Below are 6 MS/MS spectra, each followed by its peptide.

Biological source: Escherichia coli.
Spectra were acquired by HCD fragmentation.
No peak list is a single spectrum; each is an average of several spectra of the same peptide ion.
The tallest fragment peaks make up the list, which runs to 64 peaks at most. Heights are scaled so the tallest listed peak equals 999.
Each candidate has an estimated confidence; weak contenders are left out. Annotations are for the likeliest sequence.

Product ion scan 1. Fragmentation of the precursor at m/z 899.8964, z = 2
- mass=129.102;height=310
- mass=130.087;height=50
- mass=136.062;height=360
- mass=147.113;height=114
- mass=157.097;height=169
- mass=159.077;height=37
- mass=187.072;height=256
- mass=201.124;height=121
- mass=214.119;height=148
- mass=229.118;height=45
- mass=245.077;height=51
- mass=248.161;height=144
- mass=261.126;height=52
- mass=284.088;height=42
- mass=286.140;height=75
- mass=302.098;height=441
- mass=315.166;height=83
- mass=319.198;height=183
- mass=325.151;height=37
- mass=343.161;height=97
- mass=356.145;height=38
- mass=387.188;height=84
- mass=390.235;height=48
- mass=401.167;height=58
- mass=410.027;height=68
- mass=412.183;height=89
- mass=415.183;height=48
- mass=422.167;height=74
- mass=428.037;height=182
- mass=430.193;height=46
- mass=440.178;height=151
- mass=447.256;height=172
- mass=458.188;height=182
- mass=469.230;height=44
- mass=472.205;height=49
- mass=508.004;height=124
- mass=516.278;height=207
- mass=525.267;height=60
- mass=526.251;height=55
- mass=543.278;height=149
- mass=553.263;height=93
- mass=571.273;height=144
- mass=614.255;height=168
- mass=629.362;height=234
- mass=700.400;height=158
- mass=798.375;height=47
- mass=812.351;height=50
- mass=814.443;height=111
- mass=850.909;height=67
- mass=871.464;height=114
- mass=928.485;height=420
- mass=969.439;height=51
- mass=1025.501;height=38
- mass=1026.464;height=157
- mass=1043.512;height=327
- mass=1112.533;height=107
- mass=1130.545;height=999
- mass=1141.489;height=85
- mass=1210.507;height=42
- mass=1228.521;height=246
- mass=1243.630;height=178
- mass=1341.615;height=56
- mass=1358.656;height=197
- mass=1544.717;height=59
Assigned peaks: y1+ at 147.113 | y2+ at 248.161 | y3+ at 319.198 | y4+ at 390.235 | y5+ at 447.256 | y6+ at 614.255 | y8+ at 798.375 | y10+ at 969.439 | y11+ at 1026.464 | y12+ at 1141.489 | y13+ at 1228.521 | y14+ at 1341.615 | b2+ at 157.097 | b3+ at 214.119 | b4+ at 343.161 | b5+ at 458.188 | b6+ at 571.273 | y1-NH3+ at 130.087 | y6-H3PO4+ at 516.278 | y7-H3PO4+ at 629.362 | y8-H3PO4+ at 700.400 | y9-H3PO4+ at 814.443 | y10-H3PO4+ at 871.464 | y11-H3PO4+ at 928.485 | y12-H3PO4+ at 1043.512 | y13-H3PO4+ at 1130.545 | y13-H2O+ at 1210.507 | y14-H3PO4+ at 1243.630 | y15-H3PO4+ at 1358.656 | y17-H3PO4+ at 1544.717 | b4-H2O+ at 325.151 | b5-H2O+ at 440.178 | b6-H2O+ at 553.263 | a2+ at 129.102 | a4+ at 315.166 | a5+ at 430.193 | a6+ at 543.278 | p-H3PO4++ at 850.909 | GE-CO internal at 159.077 | GE internal at 187.072 | IS internal at 201.124 | DI internal at 229.118 | ED internal at 245.077 | GED-H2O internal at 284.088 | VGE internal at 286.140 | GED internal at 302.098 | VGED internal at 401.167 | GEDI internal at 415.183
Rank 1: GVGEDISDGGNAIS(+79.97)GAATK
How sure: 0.99
Next best: -

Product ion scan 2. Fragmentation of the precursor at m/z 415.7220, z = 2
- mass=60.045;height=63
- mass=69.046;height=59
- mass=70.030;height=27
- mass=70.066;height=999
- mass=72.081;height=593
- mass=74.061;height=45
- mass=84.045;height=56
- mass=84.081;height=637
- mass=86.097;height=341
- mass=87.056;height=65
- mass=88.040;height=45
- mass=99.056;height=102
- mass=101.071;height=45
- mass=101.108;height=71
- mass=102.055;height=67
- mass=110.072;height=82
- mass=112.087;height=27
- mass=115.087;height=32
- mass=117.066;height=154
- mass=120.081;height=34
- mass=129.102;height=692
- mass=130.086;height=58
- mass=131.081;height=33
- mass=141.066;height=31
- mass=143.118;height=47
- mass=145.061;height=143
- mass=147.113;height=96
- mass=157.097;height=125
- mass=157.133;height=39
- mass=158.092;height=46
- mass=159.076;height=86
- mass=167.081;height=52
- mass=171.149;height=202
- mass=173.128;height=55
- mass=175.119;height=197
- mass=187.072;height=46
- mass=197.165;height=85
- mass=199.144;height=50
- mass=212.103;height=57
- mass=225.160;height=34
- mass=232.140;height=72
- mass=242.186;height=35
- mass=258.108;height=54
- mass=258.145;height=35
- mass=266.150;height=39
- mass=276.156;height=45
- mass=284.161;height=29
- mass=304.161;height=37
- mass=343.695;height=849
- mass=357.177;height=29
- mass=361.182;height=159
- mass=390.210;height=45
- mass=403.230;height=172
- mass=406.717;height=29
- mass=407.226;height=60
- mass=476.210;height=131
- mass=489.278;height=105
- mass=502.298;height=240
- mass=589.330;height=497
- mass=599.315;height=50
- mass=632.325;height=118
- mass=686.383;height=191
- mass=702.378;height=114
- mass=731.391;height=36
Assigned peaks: y1+ at 175.119 | y2+ at 304.161 | y3+ at 403.230 | y4+ at 502.298 | y5+ at 589.330 | y6+ at 686.383 | y6++ at 343.695 | b2+ at 145.061 | y1-NH3+ at 158.092 | a2+ at 117.066 | p-H2O++ at 406.717 | VV-CO internal at 171.149 | VV internal at 199.144 | PSV-H2O internal at 266.150 | PSV internal at 284.161 | immonium S at 60.045 | immonium P at 70.066 | immonium V at 72.081 | immonium E-H2O at 84.045 | immonium E at 102.055 | immonium R-NH3 at 112.087
Rank 1: GSPSVVER
How sure: 0.99
Next best: -

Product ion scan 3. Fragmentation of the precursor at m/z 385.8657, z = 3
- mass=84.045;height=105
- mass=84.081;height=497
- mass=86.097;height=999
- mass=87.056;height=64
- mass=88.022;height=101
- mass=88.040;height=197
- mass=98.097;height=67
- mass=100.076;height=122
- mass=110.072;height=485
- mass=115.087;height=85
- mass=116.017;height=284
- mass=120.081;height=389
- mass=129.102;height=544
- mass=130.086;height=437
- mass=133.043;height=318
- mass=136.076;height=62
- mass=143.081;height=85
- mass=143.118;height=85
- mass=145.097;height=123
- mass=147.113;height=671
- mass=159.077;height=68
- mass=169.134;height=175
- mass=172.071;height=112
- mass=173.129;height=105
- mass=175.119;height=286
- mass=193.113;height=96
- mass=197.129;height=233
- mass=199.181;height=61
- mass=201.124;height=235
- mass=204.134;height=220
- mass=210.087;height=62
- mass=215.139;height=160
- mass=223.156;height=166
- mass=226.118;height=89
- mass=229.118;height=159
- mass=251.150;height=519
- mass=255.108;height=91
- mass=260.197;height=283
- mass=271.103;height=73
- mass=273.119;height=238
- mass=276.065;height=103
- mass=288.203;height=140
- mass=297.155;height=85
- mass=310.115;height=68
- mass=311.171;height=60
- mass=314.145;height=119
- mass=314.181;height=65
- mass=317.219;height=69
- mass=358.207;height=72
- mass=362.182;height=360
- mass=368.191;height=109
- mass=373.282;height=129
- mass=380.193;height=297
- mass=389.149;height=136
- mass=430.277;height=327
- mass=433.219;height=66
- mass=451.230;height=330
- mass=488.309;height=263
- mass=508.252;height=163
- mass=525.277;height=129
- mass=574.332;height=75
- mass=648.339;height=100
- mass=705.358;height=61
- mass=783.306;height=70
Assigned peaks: y1+ at 147.113 | y2+ at 260.197 | y3+ at 373.282 | y4+ at 488.309 | y5+ at 648.339 | y6+ at 705.358 | b2+ at 251.150 | b3+ at 380.193 | b4+ at 451.230 | b4++ at 226.118 | b5+ at 508.252 | b7+ at 783.306 | y1-H2O+ at 129.102 | y1-NH3+ at 130.086 | b3-H2O+ at 362.182 | b4-H2O+ at 433.219 | a2+ at 223.156 | DL-CO internal at 201.124 | DL internal at 229.118 | C(+57.02)D internal at 276.065 | C(+57.02)DL internal at 389.149 | immonium E-H2O at 84.045 | immonium K-NH3 at 84.081 | immonium L/I at 86.097 | immonium D at 88.040 | immonium H at 110.072 | immonium C(cam) at 133.043
Rank 1: HLEAGC(+57.02)DLLK
How sure: 0.99
Next best: -

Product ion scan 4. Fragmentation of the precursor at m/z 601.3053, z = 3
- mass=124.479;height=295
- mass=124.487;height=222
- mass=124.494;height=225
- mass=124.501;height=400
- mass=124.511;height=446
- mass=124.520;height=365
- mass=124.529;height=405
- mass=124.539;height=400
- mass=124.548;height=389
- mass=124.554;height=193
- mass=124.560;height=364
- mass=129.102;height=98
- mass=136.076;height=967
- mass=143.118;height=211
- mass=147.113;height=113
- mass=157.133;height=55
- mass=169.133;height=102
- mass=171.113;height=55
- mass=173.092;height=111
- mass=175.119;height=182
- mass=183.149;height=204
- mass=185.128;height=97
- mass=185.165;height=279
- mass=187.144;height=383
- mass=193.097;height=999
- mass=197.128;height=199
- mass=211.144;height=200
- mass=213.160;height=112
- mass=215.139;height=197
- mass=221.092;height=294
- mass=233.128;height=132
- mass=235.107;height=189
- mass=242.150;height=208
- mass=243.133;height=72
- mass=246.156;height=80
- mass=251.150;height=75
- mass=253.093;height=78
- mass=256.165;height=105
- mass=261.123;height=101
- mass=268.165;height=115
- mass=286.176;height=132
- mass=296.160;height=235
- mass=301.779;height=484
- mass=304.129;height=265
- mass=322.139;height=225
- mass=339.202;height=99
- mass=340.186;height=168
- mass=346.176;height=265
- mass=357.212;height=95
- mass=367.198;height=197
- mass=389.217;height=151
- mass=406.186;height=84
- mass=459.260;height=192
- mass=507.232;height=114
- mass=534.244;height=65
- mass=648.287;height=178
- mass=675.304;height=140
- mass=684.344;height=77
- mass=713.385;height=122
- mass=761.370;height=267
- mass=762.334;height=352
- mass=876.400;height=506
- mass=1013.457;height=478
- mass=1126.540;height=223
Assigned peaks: y1+ at 175.119 | y3+ at 406.186 | y4+ at 534.244 | y5+ at 648.287 | y6+ at 761.370 | y7+ at 876.400 | y8+ at 1013.457 | y8++ at 507.232 | y9+ at 1126.540 | y12++ at 684.344 | b2+ at 221.092 | b3+ at 322.139 | b3-H2O+ at 304.129 | a2+ at 193.097 | AAV internal at 242.150 | LAA internal at 256.165 | TLA-H2O internal at 268.165 | TLA internal at 286.176 | TLAA internal at 357.212 | immonium Y at 136.076
Rank 1: GYTLAAVLHDLNQAC(+57.02)R
How sure: 0.99
Next best: -

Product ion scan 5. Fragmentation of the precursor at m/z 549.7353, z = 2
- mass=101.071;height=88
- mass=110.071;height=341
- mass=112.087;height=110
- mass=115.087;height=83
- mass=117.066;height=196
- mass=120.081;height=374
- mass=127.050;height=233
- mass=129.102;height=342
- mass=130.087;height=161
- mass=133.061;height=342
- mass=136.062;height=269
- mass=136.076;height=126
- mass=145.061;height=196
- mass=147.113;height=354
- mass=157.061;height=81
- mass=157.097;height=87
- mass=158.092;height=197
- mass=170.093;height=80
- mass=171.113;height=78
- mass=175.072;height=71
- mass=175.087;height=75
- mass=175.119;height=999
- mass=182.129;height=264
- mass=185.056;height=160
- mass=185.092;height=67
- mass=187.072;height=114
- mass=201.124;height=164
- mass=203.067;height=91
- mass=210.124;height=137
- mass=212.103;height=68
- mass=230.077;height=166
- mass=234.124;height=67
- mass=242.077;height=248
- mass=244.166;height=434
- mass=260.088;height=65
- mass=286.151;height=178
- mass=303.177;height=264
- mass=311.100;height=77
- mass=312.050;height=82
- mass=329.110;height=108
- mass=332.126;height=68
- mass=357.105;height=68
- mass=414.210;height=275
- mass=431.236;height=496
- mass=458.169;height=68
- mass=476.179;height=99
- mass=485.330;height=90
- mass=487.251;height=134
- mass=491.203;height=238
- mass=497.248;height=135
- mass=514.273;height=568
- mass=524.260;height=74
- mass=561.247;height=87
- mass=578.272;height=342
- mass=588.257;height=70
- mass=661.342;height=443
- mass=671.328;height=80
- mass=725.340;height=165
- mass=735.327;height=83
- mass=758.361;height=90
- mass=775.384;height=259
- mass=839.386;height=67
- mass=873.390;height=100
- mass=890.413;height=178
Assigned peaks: y1+ at 175.119 | y2+ at 303.177 | y3+ at 431.236 | y4+ at 578.272 | y5+ at 725.340 | y6+ at 839.386 | b2+ at 145.061 | b3+ at 260.088 | y1-NH3+ at 158.092 | y2-NH3+ at 286.151 | y3-NH3+ at 414.210 | y4-CH4SO+ at 514.273 | y4-NH3+ at 561.247 | y5-CH4SO+ at 661.342 | y6-CH4SO+ at 775.384 | y7-CH4SO+ at 890.413 | b2-H2O+ at 127.050 | b3-H2O+ at 242.077 | b4-NH3+ at 357.105 | a2+ at 117.066 | immonium Q at 101.071 | immonium R-NH3 at 112.087 | immonium F at 120.081
Rank 1: GSDNFM(+15.99)QQR
How sure: 0.99
Next best: -

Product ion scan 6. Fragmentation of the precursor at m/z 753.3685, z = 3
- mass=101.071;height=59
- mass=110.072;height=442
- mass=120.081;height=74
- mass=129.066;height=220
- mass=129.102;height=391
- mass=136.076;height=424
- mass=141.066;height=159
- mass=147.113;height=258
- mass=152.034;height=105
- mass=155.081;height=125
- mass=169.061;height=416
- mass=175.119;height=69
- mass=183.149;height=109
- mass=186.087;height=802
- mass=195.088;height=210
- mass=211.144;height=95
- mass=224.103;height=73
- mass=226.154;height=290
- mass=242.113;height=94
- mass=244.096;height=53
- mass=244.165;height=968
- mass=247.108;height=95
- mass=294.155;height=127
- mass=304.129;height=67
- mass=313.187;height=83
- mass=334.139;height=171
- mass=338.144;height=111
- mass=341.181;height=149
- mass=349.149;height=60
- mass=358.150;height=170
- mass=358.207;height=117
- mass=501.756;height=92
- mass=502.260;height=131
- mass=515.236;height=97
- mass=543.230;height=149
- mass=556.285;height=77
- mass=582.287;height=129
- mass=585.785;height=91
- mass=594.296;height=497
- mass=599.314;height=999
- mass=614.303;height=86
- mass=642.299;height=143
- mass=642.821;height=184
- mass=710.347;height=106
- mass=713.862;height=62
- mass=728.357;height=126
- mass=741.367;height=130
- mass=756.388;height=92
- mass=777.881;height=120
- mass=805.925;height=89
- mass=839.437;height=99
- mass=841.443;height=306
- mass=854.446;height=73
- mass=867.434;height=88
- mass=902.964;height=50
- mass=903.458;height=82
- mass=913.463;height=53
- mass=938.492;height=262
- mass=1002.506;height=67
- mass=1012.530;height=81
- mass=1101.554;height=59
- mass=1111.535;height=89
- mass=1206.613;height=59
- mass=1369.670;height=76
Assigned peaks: y5+ at 502.260 | b2+ at 186.087 | b3+ at 349.149 | b5+ at 543.230 | b6+ at 642.299 | b7+ at 741.367 | b8+ at 854.446 | b2-NH3+ at 169.061 | b13-H2O++ at 728.357 | a5+ at 515.236 | a6+ at 614.303 | PGS-H2O internal at 224.103 | PGS internal at 242.113 | GHV internal at 294.155 | YGH internal at 358.150 | immonium Q at 101.071 | immonium H at 110.072 | immonium Y at 136.076
Rank 1: GQYGHVVIDMYPLEPGSNPKG
How sure: 0.85
Next best: none of these 0.15